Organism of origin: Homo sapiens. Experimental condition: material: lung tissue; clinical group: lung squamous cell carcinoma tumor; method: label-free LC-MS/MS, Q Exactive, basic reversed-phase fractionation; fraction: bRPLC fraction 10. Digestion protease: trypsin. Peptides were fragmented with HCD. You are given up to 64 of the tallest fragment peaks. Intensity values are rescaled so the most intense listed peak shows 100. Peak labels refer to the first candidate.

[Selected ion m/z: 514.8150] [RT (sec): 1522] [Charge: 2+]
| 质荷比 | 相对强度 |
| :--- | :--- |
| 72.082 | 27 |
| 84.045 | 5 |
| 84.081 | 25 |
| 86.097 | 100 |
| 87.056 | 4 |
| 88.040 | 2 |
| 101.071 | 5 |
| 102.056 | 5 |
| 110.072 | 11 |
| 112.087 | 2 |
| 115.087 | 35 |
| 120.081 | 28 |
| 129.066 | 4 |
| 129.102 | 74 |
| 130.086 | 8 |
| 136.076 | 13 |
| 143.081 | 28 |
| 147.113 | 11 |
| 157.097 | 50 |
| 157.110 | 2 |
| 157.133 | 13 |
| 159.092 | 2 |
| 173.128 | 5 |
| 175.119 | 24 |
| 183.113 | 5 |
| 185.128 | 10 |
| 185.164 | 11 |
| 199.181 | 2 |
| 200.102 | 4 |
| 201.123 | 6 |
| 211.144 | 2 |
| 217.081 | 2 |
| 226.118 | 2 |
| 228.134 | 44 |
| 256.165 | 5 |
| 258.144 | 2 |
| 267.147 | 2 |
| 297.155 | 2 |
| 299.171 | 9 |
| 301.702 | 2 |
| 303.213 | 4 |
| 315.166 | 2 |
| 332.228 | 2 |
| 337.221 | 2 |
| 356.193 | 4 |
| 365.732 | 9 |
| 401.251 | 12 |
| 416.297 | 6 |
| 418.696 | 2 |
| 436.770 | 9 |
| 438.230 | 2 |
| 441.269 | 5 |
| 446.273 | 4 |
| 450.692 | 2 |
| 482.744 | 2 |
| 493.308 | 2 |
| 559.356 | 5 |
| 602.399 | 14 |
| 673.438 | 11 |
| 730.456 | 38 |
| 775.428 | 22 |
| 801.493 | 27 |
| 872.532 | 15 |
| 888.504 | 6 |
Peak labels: y1 175.119; y2 303.213; y3 416.297; y5 602.399; y5 2+ 301.702; y6 673.438; y6 2+ 337.221; y7 730.456; y7 2+ 365.732; y8 801.493; y8 2+ 401.251; y9 872.532; y9 2+ 436.770; b1 157.097; b2 228.134; b3 299.171; b4 356.193; y1-H2O 157.110; a1 129.102; int(AG-CO) 101.071; int(AA-CO) 115.087; int(AG) 129.066; int(AA) 143.081; int(AAG) 200.102; int(ASV) 258.144; int(GASV) 315.166; immonium V 72.082; immonium K-NH3 84.081; immonium L/I 86.097; immonium R-NH3 112.087
Possible sequences:
#1 [+43.0058]-LAAGASVLKR	0.99
Modifications: carbamylation on the N-terminus
Chemical formula: C44H81N15O13
Calculated monoisotopic mass: 1027.6138 Da
Mass error: +1.6 ppm
Explained intensity: 74%
Cleavages seen: 8 of 9
Precursor neutral mass: 1027.615 Da